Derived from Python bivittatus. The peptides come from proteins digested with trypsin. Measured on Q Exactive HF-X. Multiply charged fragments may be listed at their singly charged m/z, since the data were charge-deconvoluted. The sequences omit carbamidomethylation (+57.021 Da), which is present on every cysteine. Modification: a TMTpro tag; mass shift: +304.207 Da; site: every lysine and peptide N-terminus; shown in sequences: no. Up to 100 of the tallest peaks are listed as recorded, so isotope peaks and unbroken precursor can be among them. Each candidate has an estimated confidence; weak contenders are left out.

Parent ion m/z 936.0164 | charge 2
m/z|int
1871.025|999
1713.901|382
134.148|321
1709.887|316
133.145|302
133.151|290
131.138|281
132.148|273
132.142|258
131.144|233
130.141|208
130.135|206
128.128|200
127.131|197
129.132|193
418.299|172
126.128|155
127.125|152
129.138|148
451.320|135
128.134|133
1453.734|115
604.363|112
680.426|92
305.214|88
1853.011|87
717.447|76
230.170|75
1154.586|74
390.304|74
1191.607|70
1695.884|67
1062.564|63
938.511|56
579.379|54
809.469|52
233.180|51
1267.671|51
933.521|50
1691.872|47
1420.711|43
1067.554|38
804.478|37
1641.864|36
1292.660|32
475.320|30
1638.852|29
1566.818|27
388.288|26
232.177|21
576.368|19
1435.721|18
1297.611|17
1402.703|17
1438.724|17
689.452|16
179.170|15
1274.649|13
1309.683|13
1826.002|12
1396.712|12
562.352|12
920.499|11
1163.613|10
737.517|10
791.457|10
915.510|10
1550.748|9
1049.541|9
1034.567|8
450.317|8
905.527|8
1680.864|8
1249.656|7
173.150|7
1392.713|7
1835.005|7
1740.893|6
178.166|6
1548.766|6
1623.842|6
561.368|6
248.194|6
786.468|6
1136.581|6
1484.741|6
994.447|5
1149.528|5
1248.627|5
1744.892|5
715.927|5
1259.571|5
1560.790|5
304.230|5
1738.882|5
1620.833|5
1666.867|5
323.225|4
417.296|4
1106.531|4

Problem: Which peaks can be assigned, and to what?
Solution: 451.320 = y1, 579.379 = y2, 680.426 = y3, 809.469 = y4, 938.511 = y5, 1067.554 = y6, 1154.586 = y7, 1267.671 = y8, 1396.712 = y9, 1453.734 = y10, 418.299 = b1, 475.320 = b2, 604.363 = b3, 717.447 = b4, 804.478 = b5, 933.521 = b6, 1062.564 = b7, 1191.607 = b8, 1292.660 = b9, 1420.711 = b10, 561.368 = y2-H2O, 562.352 = y2-NH3, 791.457 = y4-H2O, 920.499 = y5-H2O, 1049.541 = y6-H2O, 1136.581 = y7-H2O, 1249.656 = y8-H2O, 1435.721 = y10-H2O, 786.468 = b5-H2O, 915.510 = b6-H2O, 1274.649 = b9-H2O, 1402.703 = b10-H2O, 390.304 = a1, 576.368 = a3, 689.452 = a4, 905.527 = a6, 1034.567 = a7, 1163.613 = a8, 1392.713 = a10, 1871.025 = parent, 305.214 = cleaved tag, 126.128 = reporter ion, 127.125 = reporter ion, 127.131 = reporter ion, 128.128 = reporter ion, 128.134 = reporter ion, 129.132 = reporter ion, 129.138 = reporter ion, 130.135 = reporter ion, 130.141 = reporter ion, 131.138 = reporter ion, 131.144 = reporter ion, 132.142 = reporter ion, 132.148 = reporter ion, 133.145 = reporter ion, 133.151 = reporter ion, 134.148 = reporter ion

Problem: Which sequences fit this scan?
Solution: IGELSEEETQK
Match probability: 0.99
Lower-ranked matches: none in contention

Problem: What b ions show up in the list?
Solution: b1, b2, b3, b4, b5, b6, b7, b8, b9 and b10.

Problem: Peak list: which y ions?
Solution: y1, y2, y3, y4, y5, y6, y7, y8, y9 and y10.